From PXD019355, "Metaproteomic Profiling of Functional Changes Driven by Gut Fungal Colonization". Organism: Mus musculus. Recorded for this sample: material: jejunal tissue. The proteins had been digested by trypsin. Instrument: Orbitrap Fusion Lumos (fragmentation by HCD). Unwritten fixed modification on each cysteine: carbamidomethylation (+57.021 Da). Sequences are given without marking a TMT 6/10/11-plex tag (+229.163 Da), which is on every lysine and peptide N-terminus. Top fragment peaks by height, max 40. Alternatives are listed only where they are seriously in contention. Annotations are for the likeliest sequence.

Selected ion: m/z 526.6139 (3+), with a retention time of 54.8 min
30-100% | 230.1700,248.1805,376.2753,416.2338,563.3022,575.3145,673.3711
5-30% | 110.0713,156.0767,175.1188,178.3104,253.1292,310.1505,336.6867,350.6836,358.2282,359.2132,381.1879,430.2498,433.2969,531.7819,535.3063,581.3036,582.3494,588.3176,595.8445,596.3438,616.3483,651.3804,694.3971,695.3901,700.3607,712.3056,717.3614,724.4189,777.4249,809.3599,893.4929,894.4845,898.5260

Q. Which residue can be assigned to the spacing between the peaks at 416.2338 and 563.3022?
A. A residue mass of 147.0684, that of phenylalanine (F), matches the observed gap of 147.0684.

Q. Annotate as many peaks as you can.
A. 156.0767 -> y1; 253.1292 -> y2; 310.1505 -> y3; 381.1879 -> y4; 581.3036 -> y6; 777.4249 -> y8; 416.2338 -> b2; 563.3022 -> b3; 700.3607 -> b4; 350.6836 -> b4++; 535.3063 -> a3; 110.0713 -> Imm-H; 230.1700 -> cleaved tag

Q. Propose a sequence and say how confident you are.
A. GEFHTPVTVAGPH
Match confidence: high
Other contenders: -

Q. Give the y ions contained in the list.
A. y1, y2, y3, y4, y6 and y8.

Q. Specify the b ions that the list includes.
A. b2, b3 and b4.

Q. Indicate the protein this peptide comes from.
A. Diamine oxidase [copper-containing] (Aoc1, Q8JZQ5), residues 289 to 301.

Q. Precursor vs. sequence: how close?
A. Calculated m/z: 526.6140; error: -0.1 ppm.